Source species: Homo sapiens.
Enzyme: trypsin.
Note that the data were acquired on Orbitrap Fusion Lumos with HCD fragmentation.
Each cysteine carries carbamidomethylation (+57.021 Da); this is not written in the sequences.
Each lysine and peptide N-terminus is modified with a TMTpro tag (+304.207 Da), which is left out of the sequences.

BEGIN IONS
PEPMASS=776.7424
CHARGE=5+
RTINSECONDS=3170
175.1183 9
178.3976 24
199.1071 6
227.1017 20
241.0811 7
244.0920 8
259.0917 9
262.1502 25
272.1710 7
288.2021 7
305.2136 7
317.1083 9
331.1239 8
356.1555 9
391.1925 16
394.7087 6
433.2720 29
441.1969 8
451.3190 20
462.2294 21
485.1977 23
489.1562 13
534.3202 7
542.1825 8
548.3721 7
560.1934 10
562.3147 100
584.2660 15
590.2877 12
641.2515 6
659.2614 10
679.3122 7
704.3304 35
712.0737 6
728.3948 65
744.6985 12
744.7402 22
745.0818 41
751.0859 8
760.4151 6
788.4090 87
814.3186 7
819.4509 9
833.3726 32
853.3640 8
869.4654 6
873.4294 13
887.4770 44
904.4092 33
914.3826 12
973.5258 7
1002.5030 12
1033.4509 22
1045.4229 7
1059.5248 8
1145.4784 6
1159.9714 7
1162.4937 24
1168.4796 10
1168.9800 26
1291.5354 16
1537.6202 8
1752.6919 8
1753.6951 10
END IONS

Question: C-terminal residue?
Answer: Arginine (R).

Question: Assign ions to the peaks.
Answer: {"y1": 175.1183, "int. EP-CO": 199.1071, "int. EP": 227.1017, "int. EE-H2O": 241.0811, "int. NE": 244.0920, "int. EE": 259.0917, "y2": 262.1502, "tag ion": 305.2136, "int. GSGD": 317.1083, "int. SEN": 331.1239, "int. PSGN": 356.1555, "y3": 391.1925, "b1": 433.2720, "y4": 462.2294, "int. PSGNE": 485.1977, "a2": 534.3202, "b2": 562.3147, "int. PSGNEV": 584.2660, "y5": 590.2877, "y6": 704.3304, "a4": 760.4151, "b4": 788.4090, "y7": 833.3726, "b5-H2O": 869.4654, "b5": 887.4770, "y8": 904.4092, "y9": 1033.4509, "y21-NH3++": 1159.9714, "y10": 1162.4937, "y21++": 1168.4796, "y21++ 13C": 1168.9800, "y11": 1291.5354, "y15": 1752.6919, "y15 13C": 1753.6951}

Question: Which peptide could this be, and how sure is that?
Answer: QEPEVNGGSGDAVPSGNEVSENMEEEAENQAESR (0.99)

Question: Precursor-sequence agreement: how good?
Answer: The mass error is -4.9 ppm, as the calculated m/z is 776.7462.

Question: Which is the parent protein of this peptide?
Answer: Nuclear autoantigenic sperm protein (NASP, P49321), residues 737 to 770.